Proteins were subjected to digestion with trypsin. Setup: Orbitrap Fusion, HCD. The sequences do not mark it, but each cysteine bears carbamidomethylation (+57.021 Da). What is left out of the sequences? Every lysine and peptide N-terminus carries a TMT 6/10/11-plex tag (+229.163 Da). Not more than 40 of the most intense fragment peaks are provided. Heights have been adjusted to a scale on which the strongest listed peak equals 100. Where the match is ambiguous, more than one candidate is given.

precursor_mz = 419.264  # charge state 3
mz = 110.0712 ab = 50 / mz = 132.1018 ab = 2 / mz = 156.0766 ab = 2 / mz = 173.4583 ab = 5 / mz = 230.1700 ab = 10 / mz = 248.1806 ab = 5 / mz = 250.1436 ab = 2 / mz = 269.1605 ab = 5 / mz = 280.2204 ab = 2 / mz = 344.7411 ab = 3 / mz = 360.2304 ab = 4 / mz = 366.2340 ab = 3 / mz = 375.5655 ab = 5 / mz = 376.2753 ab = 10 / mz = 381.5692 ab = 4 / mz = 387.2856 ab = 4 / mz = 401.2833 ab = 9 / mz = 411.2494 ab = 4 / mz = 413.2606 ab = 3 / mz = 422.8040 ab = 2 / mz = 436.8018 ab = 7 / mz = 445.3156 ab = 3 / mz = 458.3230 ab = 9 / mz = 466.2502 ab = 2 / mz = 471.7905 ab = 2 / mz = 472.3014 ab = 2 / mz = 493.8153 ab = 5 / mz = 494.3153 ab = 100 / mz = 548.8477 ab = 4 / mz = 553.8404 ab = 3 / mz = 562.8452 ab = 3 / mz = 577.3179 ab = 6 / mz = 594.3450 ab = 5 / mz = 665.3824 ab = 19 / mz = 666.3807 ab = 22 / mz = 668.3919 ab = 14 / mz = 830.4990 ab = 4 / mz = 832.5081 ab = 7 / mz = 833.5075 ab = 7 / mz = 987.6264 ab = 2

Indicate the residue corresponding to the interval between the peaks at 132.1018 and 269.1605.
The step is 137.0587; histidine (H) has residue mass 137.0589 and matches it.

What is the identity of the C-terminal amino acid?
Leucine or isoleucine [L/I].

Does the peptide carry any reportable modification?
No modification to report.

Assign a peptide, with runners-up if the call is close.
KTLADHL [0.95]

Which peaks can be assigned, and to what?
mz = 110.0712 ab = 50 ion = imm H / mz = 132.1018 ab = 2 ion = y1 / mz = 156.0766 ab = 2 ion = n/a / mz = 173.4583 ab = 5 ion = n/a / mz = 230.1700 ab = 10 ion = whole tag / mz = 248.1806 ab = 5 ion = n/a / mz = 250.1436 ab = 2 ion = n/a / mz = 269.1605 ab = 5 ion = y2 / mz = 280.2204 ab = 2 ion = n/a / mz = 344.7411 ab = 3 ion = b2^2+ / mz = 360.2304 ab = 4 ion = n/a / mz = 366.2340 ab = 3 ion = n/a / mz = 375.5655 ab = 5 ion = n/a / mz = 376.2753 ab = 10 ion = n/a / mz = 381.5692 ab = 4 ion = n/a / mz = 387.2856 ab = 4 ion = n/a / mz = 401.2833 ab = 9 ion = b3^2+ / mz = 411.2494 ab = 4 ion = n/a / mz = 413.2606 ab = 3 ion = p-H2O^3+ / mz = 422.8040 ab = 2 ion = n/a / mz = 436.8018 ab = 7 ion = b4^2+ / mz = 445.3156 ab = 3 ion = n/a / mz = 458.3230 ab = 9 ion = n/a / mz = 466.2502 ab = 2 ion = n/a / mz = 471.7905 ab = 2 ion = n/a / mz = 472.3014 ab = 2 ion = n/a / mz = 493.8153 ab = 5 ion = n/a / mz = 494.3153 ab = 100 ion = b5^2+ / mz = 548.8477 ab = 4 ion = n/a / mz = 553.8404 ab = 3 ion = b6-H2O^2+ / mz = 562.8452 ab = 3 ion = b6^2+ / mz = 577.3179 ab = 6 ion = n/a / mz = 594.3450 ab = 5 ion = n/a / mz = 665.3824 ab = 19 ion = n/a / mz = 666.3807 ab = 22 ion = n/a / mz = 668.3919 ab = 14 ion = n/a / mz = 830.4990 ab = 4 ion = n/a / mz = 832.5081 ab = 7 ion = n/a / mz = 833.5075 ab = 7 ion = n/a / mz = 987.6264 ab = 2 ion = b5